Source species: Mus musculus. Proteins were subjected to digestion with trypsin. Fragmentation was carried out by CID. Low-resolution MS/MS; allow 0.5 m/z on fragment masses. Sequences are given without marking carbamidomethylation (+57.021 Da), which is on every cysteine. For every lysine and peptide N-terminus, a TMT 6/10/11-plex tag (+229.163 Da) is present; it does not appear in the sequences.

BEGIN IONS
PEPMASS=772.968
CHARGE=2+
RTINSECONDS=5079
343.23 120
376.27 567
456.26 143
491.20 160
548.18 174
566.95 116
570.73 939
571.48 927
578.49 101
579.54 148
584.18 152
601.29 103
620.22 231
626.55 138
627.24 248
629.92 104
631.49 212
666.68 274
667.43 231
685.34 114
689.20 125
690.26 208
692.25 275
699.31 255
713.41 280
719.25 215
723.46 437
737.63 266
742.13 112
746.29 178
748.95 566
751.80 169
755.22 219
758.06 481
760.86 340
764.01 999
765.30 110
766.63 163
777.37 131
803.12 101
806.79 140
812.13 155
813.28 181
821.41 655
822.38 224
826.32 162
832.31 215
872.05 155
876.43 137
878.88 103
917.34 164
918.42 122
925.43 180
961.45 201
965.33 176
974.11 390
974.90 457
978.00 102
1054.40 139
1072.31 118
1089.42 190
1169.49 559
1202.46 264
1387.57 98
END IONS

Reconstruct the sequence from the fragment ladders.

The precursor m/z of 772.968 at charge 2+ translates to a neutral mass of 1543.921 Da.

y series, read from the C-terminus, beginning at water plus a proton (19.018):
y1 376.27: +357.25 = K(+229.16)
y2 491.20: +114.93 = D
y3 620.22: +129.02 = E
y4 719.25: +99.03 = V
y5 832.31: +113.06 = L/I
y6 961.45: +129.14 = E
y7 1089.42: +127.97 = Q
y8 1202.46: +113.04 = L/I
How far from the last y ion to MH+? 342.47 = L/I with the terminal +229.16

b ladder (N-terminus first), start = proton (1.007):
b1 343.23: +342.22 = L/I with the terminal +229.16
b2 456.26: +113.03 = L/I
b3 584.18: +127.92 = Q
b4 713.41: +129.23 = E
b5 826.32: +112.91 = L/I
b6 925.43: +99.11 = V
b7 1054.40: +128.97 = E
b8 1169.49: +115.09 = D
Gap between the last b ion and the whole peptide (MH+, less water): 357.43 = K(+229.16)

The matching peptide is LLQELVEDK; 1543.923 Da is its calculated mass. Telling L from I takes more than these masses.

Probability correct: 99%
Fragment annotation:
| m/z | ion |
|---|---|
| 343.23 | b1+ |
| 376.27 | y1+ |
| 456.26 | b2+ |
| 491.20 | y2+ |
| 584.18 | b3+ |
| 620.22 | y3+ |
| 685.34 | a4+ |
| 713.41 | b4+ |
| 719.25 | y4+ |
| 764.01 | precursor-H2O++ |
| 826.32 | b5+ |
| 832.31 | y5+ |
| 925.43 | b6+ |
| 961.45 | y6+ |
| 1054.40 | b7+ |
| 1089.42 | y7+ |
| 1169.49 | b8+ |
| 1202.46 | y8+ |